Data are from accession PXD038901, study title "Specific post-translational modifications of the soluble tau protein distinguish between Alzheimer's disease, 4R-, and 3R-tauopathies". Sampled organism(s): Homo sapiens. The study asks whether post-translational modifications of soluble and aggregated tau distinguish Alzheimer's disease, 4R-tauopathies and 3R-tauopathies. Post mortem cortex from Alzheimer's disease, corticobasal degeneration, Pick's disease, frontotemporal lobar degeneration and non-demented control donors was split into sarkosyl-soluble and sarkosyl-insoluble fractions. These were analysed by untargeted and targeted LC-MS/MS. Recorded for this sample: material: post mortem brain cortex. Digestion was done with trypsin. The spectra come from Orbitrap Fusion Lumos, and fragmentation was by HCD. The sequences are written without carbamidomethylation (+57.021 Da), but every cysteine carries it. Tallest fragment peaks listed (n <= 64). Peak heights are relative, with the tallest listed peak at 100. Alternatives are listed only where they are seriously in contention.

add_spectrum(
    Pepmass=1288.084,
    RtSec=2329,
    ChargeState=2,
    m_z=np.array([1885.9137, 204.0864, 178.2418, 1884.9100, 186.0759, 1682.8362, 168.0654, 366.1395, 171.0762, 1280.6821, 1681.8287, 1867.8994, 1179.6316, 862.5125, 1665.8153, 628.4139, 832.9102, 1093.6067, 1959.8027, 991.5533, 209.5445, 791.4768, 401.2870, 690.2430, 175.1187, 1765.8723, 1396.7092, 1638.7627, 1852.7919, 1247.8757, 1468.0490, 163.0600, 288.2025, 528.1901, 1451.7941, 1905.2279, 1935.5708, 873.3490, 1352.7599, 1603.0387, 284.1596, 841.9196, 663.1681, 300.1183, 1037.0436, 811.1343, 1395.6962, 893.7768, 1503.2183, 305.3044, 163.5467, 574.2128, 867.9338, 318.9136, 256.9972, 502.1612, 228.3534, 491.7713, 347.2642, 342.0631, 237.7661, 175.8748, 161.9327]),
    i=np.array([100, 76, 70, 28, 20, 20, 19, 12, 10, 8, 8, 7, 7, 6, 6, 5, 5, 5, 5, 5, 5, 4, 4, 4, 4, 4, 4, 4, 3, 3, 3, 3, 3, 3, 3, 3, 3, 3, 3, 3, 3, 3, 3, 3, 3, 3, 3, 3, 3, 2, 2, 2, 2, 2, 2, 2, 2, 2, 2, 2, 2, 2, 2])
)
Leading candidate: TAN(+892.32)DTSTEAYNLLLR as its M+1 isotope
Estimated confidence: 90%
PTMs: an N-glycan of composition HexNAc2Hex3 on N3 | Elemental formula: C105H172N22O52 | Theoretical neutral mass: 2573.1491 Da | Matched intensity: 63% | Protein match: Laminin subunit gamma-1 (LAMC1, P11047) | Residues: 1203-1217 | Precursor neutral mass: 2574.153 Da (M+1 peak)
Fragment annotation: Y1 M+1 1885.9137, HexNAc oxonium 204.0864, Y1 1884.9100, HexNAc-H2O oxonium 186.0759, Y0 M+1 1682.8362, HexNAc-2H2O oxonium 168.0654, HexHexNAc oxonium 366.1395, y11 1280.6821, Y0 1681.8287, y10 1179.6316, y7 862.5125, y5 628.4139, y8 991.5533, y6 791.4768, y3 401.2870, y1 175.1187, y12 M+1 1396.7092, y2 288.2025, Hex2HexNAc oxonium 528.1901, b9-18 873.3490, y12 1395.6962